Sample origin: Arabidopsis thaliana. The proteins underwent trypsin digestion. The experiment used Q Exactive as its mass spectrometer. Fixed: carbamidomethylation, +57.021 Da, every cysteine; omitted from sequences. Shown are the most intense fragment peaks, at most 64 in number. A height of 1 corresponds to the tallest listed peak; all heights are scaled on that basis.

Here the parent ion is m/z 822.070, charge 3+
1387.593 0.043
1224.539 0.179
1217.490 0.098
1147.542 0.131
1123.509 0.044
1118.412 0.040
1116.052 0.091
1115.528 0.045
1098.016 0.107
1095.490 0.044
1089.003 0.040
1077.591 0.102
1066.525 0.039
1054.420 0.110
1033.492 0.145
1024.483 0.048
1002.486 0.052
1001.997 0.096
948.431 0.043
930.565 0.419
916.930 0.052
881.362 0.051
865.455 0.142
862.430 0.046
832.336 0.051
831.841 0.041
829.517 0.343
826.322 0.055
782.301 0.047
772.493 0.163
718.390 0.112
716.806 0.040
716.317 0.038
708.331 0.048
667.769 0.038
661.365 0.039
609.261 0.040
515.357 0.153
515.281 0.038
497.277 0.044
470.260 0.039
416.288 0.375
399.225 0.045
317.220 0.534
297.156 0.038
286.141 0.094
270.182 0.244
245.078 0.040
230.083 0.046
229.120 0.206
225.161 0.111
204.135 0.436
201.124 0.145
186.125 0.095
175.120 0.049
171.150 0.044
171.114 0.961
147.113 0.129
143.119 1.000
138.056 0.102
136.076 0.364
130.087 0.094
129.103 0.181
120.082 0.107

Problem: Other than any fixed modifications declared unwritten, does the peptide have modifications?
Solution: Yes, the peptide carries oxidation on M14.

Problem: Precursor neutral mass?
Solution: 2463.188 Da, obtained as 3 × (m/z − 1.00728).

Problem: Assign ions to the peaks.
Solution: {"y1+": 147.113, "y2+": 204.135, "y3+": 317.220, "y4+": 416.288, "y5+": 515.357, "y8+": 772.493, "y9+": 829.517, "y10+": 930.565, "y11+": 1077.591, "y18++": 948.431, "y20++": 1033.492, "y21++": 1098.016, "y22++": 1147.542, "b2+": 171.114, "b3+": 270.182, "b4+": 399.225, "b11+": 1095.490, "b12+": 1224.539, "b13+": 1387.593, "y1-H2O+": 129.103, "y1-NH3+": 130.087, "y2-H2O+": 186.125, "y20-H2O++": 1024.483, "y21-H2O++": 1089.003, "a2+": 143.119, "internal TV": 201.124, "internal VE": 229.120, "internal VEG": 286.141, "imm. Y": 136.076}

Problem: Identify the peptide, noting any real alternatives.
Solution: AVVEGLGDHGCEYM[Oxidation]TGGTVVVLGK
Probability: 0.99

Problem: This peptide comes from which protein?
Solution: Glutamate synthase 1 [NADH], chloroplastic (GLT1, Q9LV03), residues 1522 to 1545 (shared; other genes: 3).

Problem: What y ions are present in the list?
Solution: y1, y2, y3, y4, y5, y8, y9, y10, y11, y18, y20, y21 and y22.

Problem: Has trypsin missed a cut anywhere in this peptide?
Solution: Zero missed sites.

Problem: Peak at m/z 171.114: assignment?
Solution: What appears at m/z 171.114 is b2+, namely the first 2 residues (AV), charge 1+.